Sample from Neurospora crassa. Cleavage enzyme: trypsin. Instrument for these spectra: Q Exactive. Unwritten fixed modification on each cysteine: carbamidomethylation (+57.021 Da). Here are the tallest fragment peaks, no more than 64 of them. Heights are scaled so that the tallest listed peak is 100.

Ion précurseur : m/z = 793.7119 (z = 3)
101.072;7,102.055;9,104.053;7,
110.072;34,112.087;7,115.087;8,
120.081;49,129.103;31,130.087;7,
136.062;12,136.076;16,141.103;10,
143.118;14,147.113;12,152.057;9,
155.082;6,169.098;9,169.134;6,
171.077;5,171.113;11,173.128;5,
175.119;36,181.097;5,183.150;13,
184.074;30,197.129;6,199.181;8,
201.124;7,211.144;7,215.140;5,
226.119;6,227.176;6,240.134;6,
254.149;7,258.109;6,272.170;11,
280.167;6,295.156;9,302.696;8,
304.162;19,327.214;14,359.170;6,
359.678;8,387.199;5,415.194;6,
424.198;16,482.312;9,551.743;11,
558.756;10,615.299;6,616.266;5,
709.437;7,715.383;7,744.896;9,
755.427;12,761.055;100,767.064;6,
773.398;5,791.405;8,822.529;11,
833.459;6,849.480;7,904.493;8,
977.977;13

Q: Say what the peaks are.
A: y1 175.119, y2 304.162, y4^2 295.156, y5^2 359.678, y6^2 424.198, b2 171.113, b3 327.214, b7 709.437, y3-H2O 415.194, y9-H3PO4^2 551.743, y10-H3PO4^2 616.266, y17-H3PO4^2 977.977, a2 143.118, precursor-H3PO4^3 761.055, immonium E 102.055, immonium R-NH3 112.087

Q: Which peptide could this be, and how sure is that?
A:
#1 LGRPTIALVEEAS[+79.9663]DEEREER, probability 99%

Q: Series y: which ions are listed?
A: y1, y2, y4, y5 and y6.

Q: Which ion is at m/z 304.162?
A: The peak at m/z 304.162 is the ion y2, which here means the last 2 residues (ER), charge 1+.